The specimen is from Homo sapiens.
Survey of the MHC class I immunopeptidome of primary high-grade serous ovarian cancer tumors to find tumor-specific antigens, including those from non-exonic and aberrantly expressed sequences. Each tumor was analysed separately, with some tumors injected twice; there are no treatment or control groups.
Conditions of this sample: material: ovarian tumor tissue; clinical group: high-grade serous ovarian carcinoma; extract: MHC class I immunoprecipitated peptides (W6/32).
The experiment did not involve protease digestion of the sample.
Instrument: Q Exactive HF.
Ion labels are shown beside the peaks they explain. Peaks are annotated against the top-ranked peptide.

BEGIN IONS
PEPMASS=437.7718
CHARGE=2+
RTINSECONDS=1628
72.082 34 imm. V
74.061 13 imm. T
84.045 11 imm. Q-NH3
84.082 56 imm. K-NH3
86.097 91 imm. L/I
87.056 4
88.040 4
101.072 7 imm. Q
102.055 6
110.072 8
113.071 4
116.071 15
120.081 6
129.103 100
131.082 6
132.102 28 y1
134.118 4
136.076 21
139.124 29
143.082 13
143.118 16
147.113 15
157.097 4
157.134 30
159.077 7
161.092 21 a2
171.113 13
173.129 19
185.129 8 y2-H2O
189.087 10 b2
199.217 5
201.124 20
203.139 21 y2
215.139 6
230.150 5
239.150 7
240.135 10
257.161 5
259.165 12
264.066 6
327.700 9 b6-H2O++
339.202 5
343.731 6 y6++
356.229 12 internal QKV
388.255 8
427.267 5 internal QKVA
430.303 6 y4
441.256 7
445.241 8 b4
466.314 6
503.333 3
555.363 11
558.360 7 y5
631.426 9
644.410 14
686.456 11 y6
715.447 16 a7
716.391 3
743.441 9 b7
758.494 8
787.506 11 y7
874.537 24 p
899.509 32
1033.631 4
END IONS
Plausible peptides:
1) STKQKVAL (99%)
Molecular formula: C38H71N11O12; Calculated monoisotopic mass: 873.5284 Da; Error: +0.8 ppm; Matched intensity: 45%; Bonds covered: 6 of 7; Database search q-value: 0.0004; Order not fixed by the main ion series: K5-V6